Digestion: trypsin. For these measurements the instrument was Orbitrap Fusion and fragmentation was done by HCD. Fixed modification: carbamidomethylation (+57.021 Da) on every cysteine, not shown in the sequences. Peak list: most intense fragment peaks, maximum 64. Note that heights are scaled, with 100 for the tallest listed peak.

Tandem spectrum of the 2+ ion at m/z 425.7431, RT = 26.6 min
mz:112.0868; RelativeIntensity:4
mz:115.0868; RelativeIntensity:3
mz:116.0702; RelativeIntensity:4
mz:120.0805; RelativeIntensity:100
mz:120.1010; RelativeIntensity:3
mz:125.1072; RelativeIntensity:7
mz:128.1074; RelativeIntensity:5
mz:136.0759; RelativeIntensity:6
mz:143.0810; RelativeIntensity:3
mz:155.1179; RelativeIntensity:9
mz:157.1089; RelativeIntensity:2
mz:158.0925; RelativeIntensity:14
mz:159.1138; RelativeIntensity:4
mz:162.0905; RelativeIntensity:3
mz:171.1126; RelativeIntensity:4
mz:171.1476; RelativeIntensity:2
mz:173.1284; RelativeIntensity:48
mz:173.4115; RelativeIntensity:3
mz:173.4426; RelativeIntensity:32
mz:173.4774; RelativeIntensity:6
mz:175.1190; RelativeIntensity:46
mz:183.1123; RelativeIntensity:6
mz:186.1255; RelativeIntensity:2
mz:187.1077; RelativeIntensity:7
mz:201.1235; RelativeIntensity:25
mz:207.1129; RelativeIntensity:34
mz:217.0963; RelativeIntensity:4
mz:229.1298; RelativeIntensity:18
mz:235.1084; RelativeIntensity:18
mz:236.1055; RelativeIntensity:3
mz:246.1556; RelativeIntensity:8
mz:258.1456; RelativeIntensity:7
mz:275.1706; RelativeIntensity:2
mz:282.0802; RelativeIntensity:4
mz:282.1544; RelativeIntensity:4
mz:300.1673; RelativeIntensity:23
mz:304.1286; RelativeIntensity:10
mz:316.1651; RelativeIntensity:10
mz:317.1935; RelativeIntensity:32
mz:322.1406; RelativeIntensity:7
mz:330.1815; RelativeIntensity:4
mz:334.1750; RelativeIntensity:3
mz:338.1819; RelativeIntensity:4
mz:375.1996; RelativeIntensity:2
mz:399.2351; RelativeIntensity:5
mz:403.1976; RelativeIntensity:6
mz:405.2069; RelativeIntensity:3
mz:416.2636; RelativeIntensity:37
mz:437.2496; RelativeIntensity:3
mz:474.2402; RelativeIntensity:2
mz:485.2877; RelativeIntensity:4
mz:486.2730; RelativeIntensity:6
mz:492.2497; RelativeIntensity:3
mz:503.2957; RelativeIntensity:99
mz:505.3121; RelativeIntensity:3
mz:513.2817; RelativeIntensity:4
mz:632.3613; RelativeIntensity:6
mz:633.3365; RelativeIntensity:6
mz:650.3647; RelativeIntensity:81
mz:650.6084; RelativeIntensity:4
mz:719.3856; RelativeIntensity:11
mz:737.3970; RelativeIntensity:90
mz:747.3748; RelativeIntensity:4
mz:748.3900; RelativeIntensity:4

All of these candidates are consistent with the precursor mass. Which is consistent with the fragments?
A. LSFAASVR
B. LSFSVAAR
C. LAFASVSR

The answer is LSFSVAAR, option B. Matched b and y fragment ions: 5 for A, 8 for B and 2 for C.

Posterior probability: 0.99
Interpreted peaks: {"175.1190": "y1", "246.1556": "y2", "317.1935": "y3", "416.2636": "y4", "503.2957": "y5", "650.3647": "y6", "737.3970": "y7", "201.1235": "b2", "157.1089": "y1-H2O", "158.0925": "y1-NH3", "229.1298": "y2-NH3", "300.1673": "y3-NH3", "399.2351": "y4-NH3", "485.2877": "y5-H2O", "486.2730": "y5-NH3", "633.3365": "y6-NH3", "719.3856": "y7-H2O", "183.1123": "b2-H2O", "330.1815": "b3-H2O", "173.1284": "a2", "115.0868": "internal AA-CO", "143.0810": "internal AA", "159.1138": "internal SV-CO", "171.1126": "internal VA", "187.1077": "internal SV", "207.1129": "internal SF-CO", "217.0963": "internal SF-H2O", "235.1084": "internal SF", "258.1456": "internal SVA", "304.1286": "internal SFS-H2O", "316.1651": "internal FSV-H2O", "322.1406": "internal SFS", "334.1750": "internal FSV", "112.0868": "immonium R-NH3", "120.0805": "immonium F"}